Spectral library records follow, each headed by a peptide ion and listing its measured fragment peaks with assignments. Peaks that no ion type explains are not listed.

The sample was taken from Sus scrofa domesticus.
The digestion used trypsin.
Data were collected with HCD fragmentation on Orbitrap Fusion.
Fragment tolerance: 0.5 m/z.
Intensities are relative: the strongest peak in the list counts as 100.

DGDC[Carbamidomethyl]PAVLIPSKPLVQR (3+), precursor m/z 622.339
• 448.3	2 = b4
• 463.0	18 = y8^2
• 519.5	7 = y9^2
• 612.6	21 = y5
• 613.6	8 = y5 isotope
• 625.7	3 = y11^2
• 661.2	4 = y12^2
• 709.8	12 = y13^2
• 715.4	2 = b7
• 740.8	3 = y6
• 827.8	6 = y7
• 924.8	100 = y8
• 925.8	47 = y8 isotope
• 1037.9	13 = y9
• 1038.9	4 = y9 isotope
ID confidence: confident

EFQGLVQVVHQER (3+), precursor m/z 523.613
• 120.2	33 = imm. F
• 175.1	47 = y1
• 249.1	62 = a2
• 285.2	25 = y4^2
• 334.9	17 = y5^2
• 387.2	40 = b3-H2O
• 432.2	35 = y3
• 448.3	23 = y7^2
• 497.8	40 = y8^2
• 569.3	87 = y4
• 570.3	20 = y4 isotope
• 583.0	20 = y10^2
• 633.4	20 = b11^2
• 668.4	100 = y5
• 669.3	28 = y5 isotope
• 767.5	79 = y6
• 768.4	29 = y6 isotope
• 878.4	16 = y7-NH3
• 895.4	75 = y7
• 896.4	29 = y7 isotope
• 994.6	23 = y8
ID confidence: confident